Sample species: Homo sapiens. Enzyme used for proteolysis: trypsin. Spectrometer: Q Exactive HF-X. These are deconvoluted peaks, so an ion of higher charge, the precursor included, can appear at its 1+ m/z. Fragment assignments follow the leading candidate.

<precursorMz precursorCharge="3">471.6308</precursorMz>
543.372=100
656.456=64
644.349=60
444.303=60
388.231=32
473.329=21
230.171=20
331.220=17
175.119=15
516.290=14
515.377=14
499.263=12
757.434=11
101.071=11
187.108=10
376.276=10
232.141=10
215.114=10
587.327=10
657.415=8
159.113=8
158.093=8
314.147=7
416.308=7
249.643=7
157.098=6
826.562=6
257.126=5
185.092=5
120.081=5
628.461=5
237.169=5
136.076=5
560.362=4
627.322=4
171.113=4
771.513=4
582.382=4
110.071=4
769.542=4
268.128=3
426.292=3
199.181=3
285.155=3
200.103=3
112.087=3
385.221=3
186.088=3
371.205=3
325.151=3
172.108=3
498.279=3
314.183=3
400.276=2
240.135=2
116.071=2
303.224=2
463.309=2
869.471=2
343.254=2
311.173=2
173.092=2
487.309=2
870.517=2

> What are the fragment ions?
175.119 → y1+ +R
232.141 → y2+ +G
388.231 → y4+ +GV
516.290 → y5+ +Q
587.327 → y6+ +A
644.349 → y7+ +G
757.434 → y8+ +I
870.517 → y9+ +L
331.220 → b1+ +[TMT6plex]-T
444.303 → b2+ +L
543.372 → b3+ +V
656.456 → b4+ +L
769.542 → b5+ +I
826.562 → b6+ +G
158.093 → y1-NH3+
215.114 → y2-NH3+
314.183 → y3-NH3+
371.205 → y4-NH3+
499.263 → y5-NH3+
627.322 → y7-NH3+
426.292 → b2-H2O+
303.224 → a1+
416.308 → a2+
515.377 → a3+
628.461 → a4+
157.098 → int. GV
171.113 → int. IG
172.108 → int. AQ-CO
186.088 → int. QG
200.103 → int. AQ
257.126 → int. GAQ
285.155 → int. QGV
314.147 → int. GAQG
101.071 → imm Q
112.087 → imm R-NH3
230.171 → tag ion

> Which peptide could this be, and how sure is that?
[TMT6plex]-TLVLIGAQGVGR (prob. 99%)